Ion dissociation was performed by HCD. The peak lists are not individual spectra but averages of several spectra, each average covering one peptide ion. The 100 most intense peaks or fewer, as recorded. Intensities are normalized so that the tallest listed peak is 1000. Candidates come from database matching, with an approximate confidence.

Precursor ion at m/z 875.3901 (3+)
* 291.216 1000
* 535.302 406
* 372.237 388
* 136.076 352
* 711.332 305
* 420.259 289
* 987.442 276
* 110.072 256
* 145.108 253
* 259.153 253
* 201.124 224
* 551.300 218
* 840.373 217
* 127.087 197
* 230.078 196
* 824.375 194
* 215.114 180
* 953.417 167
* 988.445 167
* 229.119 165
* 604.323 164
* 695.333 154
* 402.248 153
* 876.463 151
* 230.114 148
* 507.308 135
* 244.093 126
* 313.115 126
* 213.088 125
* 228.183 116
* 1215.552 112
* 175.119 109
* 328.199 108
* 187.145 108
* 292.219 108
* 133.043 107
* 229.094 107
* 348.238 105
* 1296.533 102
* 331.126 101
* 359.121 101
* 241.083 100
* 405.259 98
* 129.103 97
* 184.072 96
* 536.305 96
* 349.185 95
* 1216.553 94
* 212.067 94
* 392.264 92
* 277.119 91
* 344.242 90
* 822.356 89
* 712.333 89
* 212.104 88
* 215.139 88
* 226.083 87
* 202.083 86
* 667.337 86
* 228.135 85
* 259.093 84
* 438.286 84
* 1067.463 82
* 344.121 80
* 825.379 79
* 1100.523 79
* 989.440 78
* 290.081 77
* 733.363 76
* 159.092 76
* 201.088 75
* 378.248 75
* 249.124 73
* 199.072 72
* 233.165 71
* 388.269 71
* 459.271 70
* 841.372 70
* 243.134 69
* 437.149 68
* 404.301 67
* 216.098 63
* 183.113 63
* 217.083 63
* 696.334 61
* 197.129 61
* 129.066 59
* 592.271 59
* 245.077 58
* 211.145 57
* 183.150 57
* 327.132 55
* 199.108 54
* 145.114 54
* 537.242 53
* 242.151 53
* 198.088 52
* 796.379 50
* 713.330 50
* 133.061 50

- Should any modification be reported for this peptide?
  Yes. Mods: an iTRAQ 4-plex tag on the N-terminus, carbamidomethylation on C4, carbamidomethylation on C15 and an iTRAQ 4-plex tag on K18.

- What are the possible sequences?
  [iTRAQ4plex]-NIYC[Carbamidomethyl]EENNDIDIFEC[Carbamidomethyl]MEK[iTRAQ4plex]
Probability: 99%
Alternative assignments: none found

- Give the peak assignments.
  133.043 -> immonium C(cam), 136.076 -> immonium Y, 145.108 -> tag ion, 201.124 -> internal DI-CO, 202.083 -> internal ND-CO, 216.098 -> internal EN-CO, 226.083 -> internal EN-H2O, 229.094 -> internal NN, 229.119 -> internal DI, 230.078 -> internal ND, 241.083 -> internal EE-H2O, 244.093 -> internal EN, 249.124 -> internal FE-CO, 259.093 -> internal EE, 259.153 -> b1, 277.119 -> internal FE, 290.081 -> internal C[Carbamidomethyl]E, 291.216 -> y1, 292.219 -> y1 M+1, 344.121 -> internal NND, 344.242 -> a2, 372.237 -> b2, 402.248 -> y2-H2O, 420.259 -> y2, 437.149 -> internal FEC[Carbamidomethyl], 507.308 -> a3, 535.302 -> b3, 536.305 -> b3 M+1, 551.300 -> y3, 667.337 -> a4, 695.333 -> b4, 696.334 -> b4 M+1, 711.332 -> y4, 712.333 -> y4 M+1, 713.330 -> y4 M+2, 796.379 -> a5, 822.356 -> y5-H2O, 824.375 -> b5, 825.379 -> b5 M+1, 840.373 -> y5, 841.372 -> y5 M+1, 953.417 -> b6, 987.442 -> y6, 988.445 -> y6 M+1, 989.440 -> y6 M+2, 1067.463 -> b7, 1100.523 -> y7, 1215.552 -> y8, 1216.553 -> y8 M+1, 1296.533 -> b9

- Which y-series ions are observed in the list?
  y1, y2, y3, y4, y5, y6, y7 and y8.

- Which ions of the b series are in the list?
  b1, b2, b3, b4, b5, b6, b7 and b9.

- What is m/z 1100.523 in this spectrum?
  The ion y7 accounts for m/z 1100.523: the last 7 residues (IFECMEK), charge 1+.